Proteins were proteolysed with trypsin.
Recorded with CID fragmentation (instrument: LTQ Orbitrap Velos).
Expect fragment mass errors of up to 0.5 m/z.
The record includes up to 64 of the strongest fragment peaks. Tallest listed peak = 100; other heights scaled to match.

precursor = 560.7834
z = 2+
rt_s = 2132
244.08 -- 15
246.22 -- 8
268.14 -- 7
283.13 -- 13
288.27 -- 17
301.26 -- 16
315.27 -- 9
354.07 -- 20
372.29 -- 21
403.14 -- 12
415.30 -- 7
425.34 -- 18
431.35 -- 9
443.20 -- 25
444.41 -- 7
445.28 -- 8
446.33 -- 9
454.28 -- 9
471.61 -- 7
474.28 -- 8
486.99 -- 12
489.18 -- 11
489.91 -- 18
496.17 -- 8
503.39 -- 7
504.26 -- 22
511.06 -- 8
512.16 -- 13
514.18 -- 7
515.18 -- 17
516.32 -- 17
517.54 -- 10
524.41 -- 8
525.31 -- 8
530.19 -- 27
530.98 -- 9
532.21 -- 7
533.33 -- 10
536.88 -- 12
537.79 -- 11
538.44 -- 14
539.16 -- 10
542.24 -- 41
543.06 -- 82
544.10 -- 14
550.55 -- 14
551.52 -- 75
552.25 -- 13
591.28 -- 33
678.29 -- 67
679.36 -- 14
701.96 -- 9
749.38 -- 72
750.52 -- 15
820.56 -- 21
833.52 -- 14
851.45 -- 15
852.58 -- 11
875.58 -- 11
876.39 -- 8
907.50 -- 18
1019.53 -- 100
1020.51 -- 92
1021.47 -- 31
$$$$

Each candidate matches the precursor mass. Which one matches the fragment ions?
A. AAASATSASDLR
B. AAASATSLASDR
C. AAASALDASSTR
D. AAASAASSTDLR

Answer: D
Match counts for b and y ions: 11 for A, 8 for B, 8 for C and 16 for D.

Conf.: very high, 99%
Annotation: 283.13 = b4-H2O, 288.27 = y2, 301.26 = b4, 354.07 = b5-H2O, 372.29 = b5, 403.14 = y3, 415.30 = a6, 425.34 = b6-H2O, 443.20 = b6, 445.28 = y9-H2O++, 454.28 = y9++, 489.91 = y10++, 504.26 = y4, 512.16 = b7-H2O, 530.19 = b7, 551.52 = prec-H2O++, 591.28 = y5, 678.29 = y6, 679.36 = y6 iso1, 749.38 = y7, 750.52 = y7 iso1, 820.56 = y8, 833.52 = b10, 907.50 = y9